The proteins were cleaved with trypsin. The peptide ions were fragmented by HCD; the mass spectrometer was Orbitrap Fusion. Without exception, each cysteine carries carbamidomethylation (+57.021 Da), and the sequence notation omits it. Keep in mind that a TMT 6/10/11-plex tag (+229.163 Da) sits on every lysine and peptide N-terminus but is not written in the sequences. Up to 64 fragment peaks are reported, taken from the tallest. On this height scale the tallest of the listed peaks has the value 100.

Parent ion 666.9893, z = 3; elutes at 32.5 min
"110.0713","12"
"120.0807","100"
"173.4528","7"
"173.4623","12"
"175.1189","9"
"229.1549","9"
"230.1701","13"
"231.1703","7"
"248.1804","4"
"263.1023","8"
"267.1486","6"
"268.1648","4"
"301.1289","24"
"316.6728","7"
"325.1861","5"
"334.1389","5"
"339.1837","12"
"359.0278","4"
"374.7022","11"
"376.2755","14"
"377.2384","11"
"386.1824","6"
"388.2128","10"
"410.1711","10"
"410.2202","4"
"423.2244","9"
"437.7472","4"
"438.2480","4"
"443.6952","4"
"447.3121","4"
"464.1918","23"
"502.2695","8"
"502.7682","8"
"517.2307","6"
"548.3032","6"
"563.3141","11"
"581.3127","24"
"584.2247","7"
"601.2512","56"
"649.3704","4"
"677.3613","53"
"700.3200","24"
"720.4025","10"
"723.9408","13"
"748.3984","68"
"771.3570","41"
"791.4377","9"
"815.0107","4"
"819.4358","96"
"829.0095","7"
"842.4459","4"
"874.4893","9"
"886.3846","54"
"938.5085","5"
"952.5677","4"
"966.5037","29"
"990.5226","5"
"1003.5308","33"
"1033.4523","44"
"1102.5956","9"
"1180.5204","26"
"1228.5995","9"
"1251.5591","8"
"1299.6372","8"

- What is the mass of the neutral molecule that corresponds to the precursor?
  The expression (m/z − 1.00728) × 3 evaluates to 1997.946 Da.

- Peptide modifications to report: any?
  No modification to report.

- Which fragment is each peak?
  175.1189,y1 +R
464.1918,y3 +CE
601.2512,y4 +H
301.1289,y4^2
700.3200,y5 +V
771.3570,y6 +A
386.1824,y6^2
886.3846,y7 +D
443.6952,y7^2
1033.4523,y8 +F
517.2307,y8^2
1180.5204,y9 +F
1251.5591,y10 +A
377.2384,b1 +F
563.3141,b2 +W
677.3613,b3 +N
748.3984,b4 +A
819.4358,b5 +A
966.5037,b6 +F
1228.5995,b8 +FD
1299.6372,b9 +A
584.2247,y4-NH3
649.3704,a3
720.4025,a4
791.4377,a5
938.5085,a6
263.1023,internal FD
334.1389,internal FDA
410.1711,internal FFD
110.0713,H immonium
120.0807,F immonium
230.1701,whole tag

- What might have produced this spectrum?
  FWNAAFFDAVHCER (firm)

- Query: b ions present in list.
  b1, b2, b3, b4, b5, b6, b8 and b9.

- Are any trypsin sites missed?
  Missed sites: 0.

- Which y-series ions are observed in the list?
  y1, y3, y4, y5, y6, y7, y8, y9 and y10.

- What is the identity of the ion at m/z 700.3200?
  m/z 700.3200 is assigned as y5, that is, the last 5 residues (VHCER), charge 1+.